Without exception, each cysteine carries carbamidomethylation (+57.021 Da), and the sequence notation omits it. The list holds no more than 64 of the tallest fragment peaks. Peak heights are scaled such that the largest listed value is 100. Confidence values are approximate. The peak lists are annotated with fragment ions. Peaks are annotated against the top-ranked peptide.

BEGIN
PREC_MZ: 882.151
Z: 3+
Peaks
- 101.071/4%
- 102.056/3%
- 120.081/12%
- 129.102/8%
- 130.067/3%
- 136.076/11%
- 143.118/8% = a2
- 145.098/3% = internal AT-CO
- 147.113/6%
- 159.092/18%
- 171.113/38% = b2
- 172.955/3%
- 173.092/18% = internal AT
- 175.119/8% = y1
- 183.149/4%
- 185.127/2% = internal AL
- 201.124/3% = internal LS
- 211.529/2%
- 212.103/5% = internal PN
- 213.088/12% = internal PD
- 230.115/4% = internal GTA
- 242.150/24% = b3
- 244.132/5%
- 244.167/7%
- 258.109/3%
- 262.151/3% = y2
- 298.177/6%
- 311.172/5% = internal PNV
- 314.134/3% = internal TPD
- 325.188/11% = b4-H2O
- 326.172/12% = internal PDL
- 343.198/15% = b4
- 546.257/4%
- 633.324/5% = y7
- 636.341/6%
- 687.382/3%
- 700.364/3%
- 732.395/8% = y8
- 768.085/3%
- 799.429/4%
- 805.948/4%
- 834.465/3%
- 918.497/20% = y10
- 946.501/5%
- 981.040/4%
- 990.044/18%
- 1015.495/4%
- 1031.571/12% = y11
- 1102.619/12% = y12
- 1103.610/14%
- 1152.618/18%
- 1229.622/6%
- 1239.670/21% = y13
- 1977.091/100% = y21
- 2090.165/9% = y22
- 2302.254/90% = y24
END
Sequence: VAATPDLPNVGTAVVHALSVVASAAASR (prob. 90%)
Mods: none | Elemental formula: C115H194N34O37 | Calculated mass: 2643.4344 Da | Bond coverage: 13 of 27 | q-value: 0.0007 | From protein: Enolase, putative (Tb11.01.8100, Q381E5) | Protein positions: 136-163 | Species: Trypanosoma brucei | Residues whose order the peaks leave open: V1-A2, P5-D6, P8-V15, S19-V20, A22-A26

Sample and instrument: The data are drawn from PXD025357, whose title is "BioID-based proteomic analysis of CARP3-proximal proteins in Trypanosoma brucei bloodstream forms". In terms of species, the sample is from Trypanosoma brucei. Experimental condition: material: cells; time: bloodstream form. The proteins were cleaved with trypsin. Spectra were acquired on Q Exactive. Processing: isotope clusters collapsed and converted to charge 1; other peaks left as measured.